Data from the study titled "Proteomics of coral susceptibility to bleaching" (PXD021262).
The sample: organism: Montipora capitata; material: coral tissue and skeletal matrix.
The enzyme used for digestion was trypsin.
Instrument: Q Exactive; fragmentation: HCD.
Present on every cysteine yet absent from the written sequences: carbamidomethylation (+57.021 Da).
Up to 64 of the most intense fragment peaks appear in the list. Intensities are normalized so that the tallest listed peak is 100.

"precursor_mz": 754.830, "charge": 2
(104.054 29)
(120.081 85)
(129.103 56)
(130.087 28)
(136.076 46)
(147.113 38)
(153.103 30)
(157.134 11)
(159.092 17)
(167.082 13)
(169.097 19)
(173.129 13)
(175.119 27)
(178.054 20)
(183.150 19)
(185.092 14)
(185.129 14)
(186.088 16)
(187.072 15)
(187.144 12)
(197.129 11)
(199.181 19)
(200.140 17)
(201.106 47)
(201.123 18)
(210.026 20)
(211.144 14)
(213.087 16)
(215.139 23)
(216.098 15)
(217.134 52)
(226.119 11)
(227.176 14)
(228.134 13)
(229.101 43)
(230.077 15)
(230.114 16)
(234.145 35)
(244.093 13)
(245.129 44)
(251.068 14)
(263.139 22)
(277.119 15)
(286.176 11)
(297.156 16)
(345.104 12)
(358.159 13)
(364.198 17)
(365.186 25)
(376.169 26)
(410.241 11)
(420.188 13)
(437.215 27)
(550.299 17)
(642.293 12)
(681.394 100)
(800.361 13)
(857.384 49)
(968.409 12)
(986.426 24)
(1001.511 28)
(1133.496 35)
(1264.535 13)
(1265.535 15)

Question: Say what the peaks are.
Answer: 120.08 [imm F], 129.10 [y1-H2O], 217.13 [a2], 857.38 [y9], 136.08 [imm Y], 245.13 [b2], 147.11 [y1], 1133.50 [y11], 234.15 [y2], 104.05 [imm M], 130.09 [y1-NH3], 376.17 [b3], 365.19 [y3], 986.43 [y10], 216.10 [internal-GGT], 1265.54 [y12 M+1], 1264.54 [y12], 244.09 [internal-EGG], 420.19 [y9-H2O++], 358.16 [b3-H2O], 800.36 [y8], 968.41 [y10-H2O], 642.29 [y6]

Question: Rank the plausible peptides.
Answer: FPMFEGGTGGYMSK
Chance of being right: 99%

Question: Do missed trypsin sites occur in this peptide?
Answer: There are none.

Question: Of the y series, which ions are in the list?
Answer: y1, y2, y3, y6, y8, y9, y10, y11 and y12.

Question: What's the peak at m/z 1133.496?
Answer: m/z 1133.496 is due to y11, that is, the last 11 residues (FEGGTGGYMSK), charge 1+.